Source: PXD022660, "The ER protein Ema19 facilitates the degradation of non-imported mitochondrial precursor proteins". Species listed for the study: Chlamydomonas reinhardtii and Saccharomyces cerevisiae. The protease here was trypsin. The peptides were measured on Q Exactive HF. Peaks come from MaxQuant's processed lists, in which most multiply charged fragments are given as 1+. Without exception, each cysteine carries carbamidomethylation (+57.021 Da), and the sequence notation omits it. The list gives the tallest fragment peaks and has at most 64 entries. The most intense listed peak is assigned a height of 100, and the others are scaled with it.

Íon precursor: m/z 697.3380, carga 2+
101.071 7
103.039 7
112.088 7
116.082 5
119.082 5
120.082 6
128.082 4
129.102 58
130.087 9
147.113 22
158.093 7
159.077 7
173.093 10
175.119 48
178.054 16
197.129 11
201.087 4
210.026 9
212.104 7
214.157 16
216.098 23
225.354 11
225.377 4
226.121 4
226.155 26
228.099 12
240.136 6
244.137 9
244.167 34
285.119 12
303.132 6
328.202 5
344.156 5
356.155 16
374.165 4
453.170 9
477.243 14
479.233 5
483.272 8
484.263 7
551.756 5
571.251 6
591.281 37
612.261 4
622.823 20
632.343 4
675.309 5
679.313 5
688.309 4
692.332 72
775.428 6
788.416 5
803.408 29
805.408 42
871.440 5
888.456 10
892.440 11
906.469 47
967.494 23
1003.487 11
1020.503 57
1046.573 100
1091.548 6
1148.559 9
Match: SGTGANTLTNGGSTR [0.99]
Modified residues: none
Molecular formula: C53H92N20O24
Precursor mass error: +1.5 ppm
Explained intensity: 46%
Backbone bonds with an ion: 9 of 14
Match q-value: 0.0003
Protein: TY1 enhancer activator (TEA1, P47988)
Protein's organism: Saccharomyces cerevisiae
Residues the ladder does not order: S1-T3, G11-T14
Peak assignments:
imm(R-NH3) 112.09
y1-NH3 158.09
int GT 159.08
y1 175.12
int NT 216.10
b3-H2O 228.10
b4-H2O 285.12
b4 303.13
int TGAN 344.16
b5-H2O 356.16
b5 374.17
y5 477.24
b7-H2O 571.25
y6 591.28
y7-NH3 675.31
y7 692.33
y8 805.41
y9-H2O 888.46
y9 906.47
y10-NH3 1003.49
y10 1020.50
y11 1091.55
y12 1148.56